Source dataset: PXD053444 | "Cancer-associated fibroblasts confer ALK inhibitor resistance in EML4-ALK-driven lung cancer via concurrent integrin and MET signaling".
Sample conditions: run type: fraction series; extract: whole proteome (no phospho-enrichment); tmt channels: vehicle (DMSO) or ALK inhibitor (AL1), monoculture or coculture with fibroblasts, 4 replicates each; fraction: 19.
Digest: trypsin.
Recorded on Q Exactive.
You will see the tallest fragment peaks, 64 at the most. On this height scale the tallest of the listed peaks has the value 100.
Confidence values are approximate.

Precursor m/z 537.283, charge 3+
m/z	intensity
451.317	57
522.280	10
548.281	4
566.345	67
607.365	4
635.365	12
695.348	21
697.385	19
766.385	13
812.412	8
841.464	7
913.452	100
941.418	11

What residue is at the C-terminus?
K, lysine.

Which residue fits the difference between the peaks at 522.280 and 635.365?
The gap comes to 113.085. The residue that fits is leucine or isoleucine (L/I), residue mass 113.084.

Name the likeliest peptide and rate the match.
  FAFRIYDMDK(+304.21) 99%

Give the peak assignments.
y1	451.317
b4	522.280
int. RIYD	548.281
y2	566.345
a5	607.365
b5	635.365
y3	697.385
y4	812.412
b7	913.452

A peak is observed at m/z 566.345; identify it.
m/z 566.345: y2, the last 2 residues (DK), charge 1+.

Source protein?
Calcineurin subunit B type 1 (PPP3R1, P63098), residues 94 to 103.